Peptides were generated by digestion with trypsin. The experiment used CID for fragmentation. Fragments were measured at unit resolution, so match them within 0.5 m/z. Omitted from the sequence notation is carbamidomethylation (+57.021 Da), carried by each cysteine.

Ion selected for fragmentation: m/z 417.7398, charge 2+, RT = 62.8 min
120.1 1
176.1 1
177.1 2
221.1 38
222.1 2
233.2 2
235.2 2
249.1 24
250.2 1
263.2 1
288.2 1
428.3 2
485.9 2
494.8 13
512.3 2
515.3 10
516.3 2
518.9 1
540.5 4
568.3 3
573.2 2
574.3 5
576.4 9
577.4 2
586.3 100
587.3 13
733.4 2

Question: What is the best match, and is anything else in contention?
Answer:
  TFASPLAK 99%

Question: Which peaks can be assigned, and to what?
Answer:
y6+: 586.3
a2+: 221.1
b2+: 249.1
y6+ M+1: 587.3
y5+: 515.3
y6-H2O+: 568.3
y5+ M+1: 516.3

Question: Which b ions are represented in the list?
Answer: b2.

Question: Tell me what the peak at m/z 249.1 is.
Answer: The signal at m/z 249.1 corresponds to b2+, namely the first 2 residues (TF), charge 1+.

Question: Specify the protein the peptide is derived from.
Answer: Pilus assembly protein PilC (B9G79_11285, A0A1Z3N9H9, Bdellovibrio bacteriovorus), residues 320 to 327.